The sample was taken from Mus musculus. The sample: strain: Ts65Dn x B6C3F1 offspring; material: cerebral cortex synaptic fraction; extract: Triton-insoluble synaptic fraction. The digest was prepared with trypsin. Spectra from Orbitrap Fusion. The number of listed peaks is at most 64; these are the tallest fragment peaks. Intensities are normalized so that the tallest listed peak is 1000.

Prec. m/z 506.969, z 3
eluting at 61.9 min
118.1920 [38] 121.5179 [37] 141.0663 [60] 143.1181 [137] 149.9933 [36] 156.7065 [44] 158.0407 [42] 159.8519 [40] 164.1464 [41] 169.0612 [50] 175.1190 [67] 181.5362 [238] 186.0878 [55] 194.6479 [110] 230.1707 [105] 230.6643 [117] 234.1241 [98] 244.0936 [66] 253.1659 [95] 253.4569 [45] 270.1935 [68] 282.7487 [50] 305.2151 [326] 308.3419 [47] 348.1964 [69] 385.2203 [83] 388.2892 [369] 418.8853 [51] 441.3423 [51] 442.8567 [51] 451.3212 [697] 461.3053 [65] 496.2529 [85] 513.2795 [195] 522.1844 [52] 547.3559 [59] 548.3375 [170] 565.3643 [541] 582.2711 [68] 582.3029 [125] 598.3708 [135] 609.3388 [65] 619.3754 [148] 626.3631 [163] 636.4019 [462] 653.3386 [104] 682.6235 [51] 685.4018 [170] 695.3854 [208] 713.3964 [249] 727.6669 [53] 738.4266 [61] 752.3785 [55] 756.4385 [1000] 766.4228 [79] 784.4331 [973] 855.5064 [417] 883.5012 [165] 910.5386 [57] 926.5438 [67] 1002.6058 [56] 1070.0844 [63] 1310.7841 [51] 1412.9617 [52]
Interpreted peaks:
  451.32 y(1)
  565.36 y(2)
  636.40 y(3)
  270.19 b(2)
  385.22 b(3)
  513.28 b(4)
  626.36 b(5)
  713.40 b(6)
  784.43 b(7)
  883.50 b(8)
  547.36 y(2)-H2O
  548.34 y(2)-NH3
  619.38 y(3)-NH3
  253.17 b(2)-NH3
  496.25 b(4)-NH3
  609.34 b(5)-NH3
  695.39 b(6)-H2O
  348.20 b(6)-H2O²⁺
  766.42 b(7)-H2O
  598.37 a(5)
  685.40 a(6)
  756.44 a(7)
  855.51 a(8)
  186.09 int(AN)
  244.09 int(DQ)
  305.22 cleaved tag
Peptide call: IRDQLSAVANK(+304.21) (99%)
Modifications: a TMTpro tag on K11; Calculated monoisotopic mass: 1517.8850 Da; Intensity explained: 70%; From protein: COMM domain-containing protein 9 (Commd9, Q8K2Q0); Position in protein: 188-198; Taxon: Mus musculus; Residues the ladder does not order: I1-R2